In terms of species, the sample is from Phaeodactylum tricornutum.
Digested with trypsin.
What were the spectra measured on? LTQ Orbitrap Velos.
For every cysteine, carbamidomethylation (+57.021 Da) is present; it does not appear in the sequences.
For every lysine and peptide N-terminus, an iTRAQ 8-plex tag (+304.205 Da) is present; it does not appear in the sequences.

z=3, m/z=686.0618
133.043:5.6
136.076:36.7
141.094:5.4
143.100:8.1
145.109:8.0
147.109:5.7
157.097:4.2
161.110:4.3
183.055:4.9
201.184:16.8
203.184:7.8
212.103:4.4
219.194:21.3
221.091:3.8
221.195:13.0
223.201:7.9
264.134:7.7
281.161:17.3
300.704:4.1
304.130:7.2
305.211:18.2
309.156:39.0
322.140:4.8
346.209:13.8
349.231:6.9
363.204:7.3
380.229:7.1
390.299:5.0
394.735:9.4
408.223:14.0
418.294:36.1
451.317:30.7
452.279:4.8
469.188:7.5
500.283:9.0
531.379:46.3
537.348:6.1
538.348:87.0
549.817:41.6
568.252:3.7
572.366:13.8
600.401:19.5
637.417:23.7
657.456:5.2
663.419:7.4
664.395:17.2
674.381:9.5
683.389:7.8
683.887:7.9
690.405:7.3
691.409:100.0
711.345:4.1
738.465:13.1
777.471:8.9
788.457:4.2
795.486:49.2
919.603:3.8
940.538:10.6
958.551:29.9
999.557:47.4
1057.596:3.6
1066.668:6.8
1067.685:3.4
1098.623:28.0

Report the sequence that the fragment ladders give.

The precursor appears at m/z 686.0618 with charge 3+; its neutral mass is 2055.164 Da.

In the y series, reading runs from the C-terminus and begins at water plus a proton (19.018):
y1 451.317: +432.299 = K(+304.21)
y2 538.348: +87.031 = S
y3 637.417: +99.069 = V
y4 738.465: +101.048 = T
y5 795.486: +57.021 = G
y6 958.551: +163.065 = Y
From the last y ion up to MH+: 1097.62 = an unread stretch

b ions: N-terminus first, starting mass one proton (1.007):
b1 418.294: +417.287 = L/I with the terminal +304.21
b2 531.379: +113.085 = L/I
b3 691.409: +160.030 = C(+57.02)
b4 788.457: +97.048 = P
b6 999.557: +211.100 = a gap (could be N + P, in either order)
b7 1098.623: +99.066 = V

Putting the steps together: LLCP<gap 211.100>VYGTVSK. This is not a full sequence. Mass does not tell L from I, so L stands for either.

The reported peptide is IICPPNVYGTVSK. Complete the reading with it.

211.100 = PN (calculated 211.096)
The peptide's calculated mass is 2055.165 Da.

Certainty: 99%
Identified fragments:
451.32 → y1
538.35 → y2
637.42 → y3
738.47 → y4
795.49 → y5
958.55 → y6
683.39 → y10++
418.29 → b1
531.38 → b2
691.41 → b3
788.46 → b4
999.56 → b6
1098.62 → b7
777.47 → y5-H2O
940.54 → y6-H2O
674.38 → y10-H2O++
390.30 → a1
663.42 → a3
212.10 → int PN
221.09 → int YG
304.13 → int YGT-H2O
309.16 → int PPN
322.14 → int YGT
408.22 → int PPNV
469.19 → int CPPN
133.04 → immonium C(cam)
136.08 → immonium Y
305.21 → intact tag
683.89 → y10++ iso1